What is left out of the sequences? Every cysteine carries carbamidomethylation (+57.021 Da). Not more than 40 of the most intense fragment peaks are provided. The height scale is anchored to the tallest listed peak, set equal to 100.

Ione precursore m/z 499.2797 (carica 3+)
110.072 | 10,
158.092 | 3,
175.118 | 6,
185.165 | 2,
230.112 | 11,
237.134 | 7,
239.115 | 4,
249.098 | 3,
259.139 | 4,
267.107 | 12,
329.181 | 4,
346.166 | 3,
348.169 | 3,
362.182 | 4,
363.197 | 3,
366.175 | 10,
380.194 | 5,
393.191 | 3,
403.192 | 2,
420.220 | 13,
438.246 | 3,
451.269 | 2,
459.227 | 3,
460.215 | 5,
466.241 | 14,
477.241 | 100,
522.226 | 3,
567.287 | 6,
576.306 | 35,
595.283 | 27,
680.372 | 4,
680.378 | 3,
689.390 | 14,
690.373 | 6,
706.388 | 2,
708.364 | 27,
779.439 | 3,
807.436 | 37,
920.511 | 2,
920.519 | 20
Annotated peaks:
ion	m/z
y1 +R	175.118
y3 +ST	363.197
y4 +G	420.220
y5 +G	477.241
y6 +V	576.306
y7 +L	689.390
y9^2+ +IV	451.269
b2 +TQ	230.112
b3 +V	329.181
b4 +H	466.241
b5 +E	595.283
b6 +I	708.364
b7 +V	807.436
b8 +L	920.519
y1-17	158.092
y2-17	259.139
y3-17	346.166
y4-17	403.192
y5-18	459.227
y5-17	460.215
a4	438.246
a5	567.287
a6	680.372
a7	779.439
int(VH)	237.134
int(HE-28)	239.115
int(HE-18)	249.098
int(HE)	267.107
int(HEI-18)	362.182
int(VHE)	366.175
int(HEI)	380.194
H immonium	110.072
Putative peptide: TQVHEIVLVGGSTR - 0.90
Modifications: none; Chemical formula: C64H110N20O21; Monoisotopic mass: 1494.8154 Da; Share of listed intensity explained: 94%; Bonds covered: 11 of 13; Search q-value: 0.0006; Measured neutral mass: 1494.817 Da; Order not fixed by the main ion series: T1-Q2, S12-T13

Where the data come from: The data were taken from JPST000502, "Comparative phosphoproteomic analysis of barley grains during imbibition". Recorded for this sample: organism: Hordeum vulgare; strain: Golden Promise; material: embryo; extract: phosphopeptide enrichment (HAMMOC, titania). Protein cleavage by trypsin. Acquired on TripleTOF 5600.